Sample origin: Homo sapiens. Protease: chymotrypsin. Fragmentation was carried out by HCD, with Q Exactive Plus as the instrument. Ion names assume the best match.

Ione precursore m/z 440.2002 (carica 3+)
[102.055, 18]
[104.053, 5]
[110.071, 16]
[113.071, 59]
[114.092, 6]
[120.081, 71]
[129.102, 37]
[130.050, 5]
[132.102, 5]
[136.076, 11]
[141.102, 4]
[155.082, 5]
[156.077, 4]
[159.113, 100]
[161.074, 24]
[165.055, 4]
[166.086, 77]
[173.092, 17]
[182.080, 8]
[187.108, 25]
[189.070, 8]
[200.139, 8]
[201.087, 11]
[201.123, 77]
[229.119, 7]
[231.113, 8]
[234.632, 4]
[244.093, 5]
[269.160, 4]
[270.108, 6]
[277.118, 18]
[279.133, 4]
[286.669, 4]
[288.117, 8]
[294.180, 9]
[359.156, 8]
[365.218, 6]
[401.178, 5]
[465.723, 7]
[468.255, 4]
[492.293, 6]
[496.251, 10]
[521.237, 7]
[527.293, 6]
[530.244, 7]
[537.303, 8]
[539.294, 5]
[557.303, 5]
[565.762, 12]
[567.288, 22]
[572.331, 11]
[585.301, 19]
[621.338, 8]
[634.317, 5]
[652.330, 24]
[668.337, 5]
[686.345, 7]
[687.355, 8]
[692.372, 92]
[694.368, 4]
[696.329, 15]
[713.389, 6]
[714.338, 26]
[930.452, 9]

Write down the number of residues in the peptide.
Number of residues: 11.

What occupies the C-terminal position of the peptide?
The residue is leucine or isoleucine (L/I).

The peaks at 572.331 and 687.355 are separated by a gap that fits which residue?
The spacing of 115.024 matches aspartate (D), whose residue mass is 115.027.

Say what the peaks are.
| m/z | ion |
|---|---|
| 132.102 | y1 |
| 269.160 | y2 |
| 572.331 | y4 |
| 286.669 | y4++ |
| 687.355 | y5 |
| 930.452 | y7 |
| 465.723 | y7++ |
| 530.244 | y8++ |
| 565.762 | y9++ |
| 189.070 | b2 |
| 114.092 | y1-H2O |
| 521.237 | y8-H2O++ |
| 161.074 | a2 |
| 102.055 | immonium E |
| 104.053 | immonium M |
| 110.071 | immonium H |
| 120.081 | immonium F |

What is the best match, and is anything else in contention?
GMAENEDFRHL [secure, 99%]

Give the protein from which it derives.
Synapsin-2 (SYN2, Q92777), residues 191 to 201.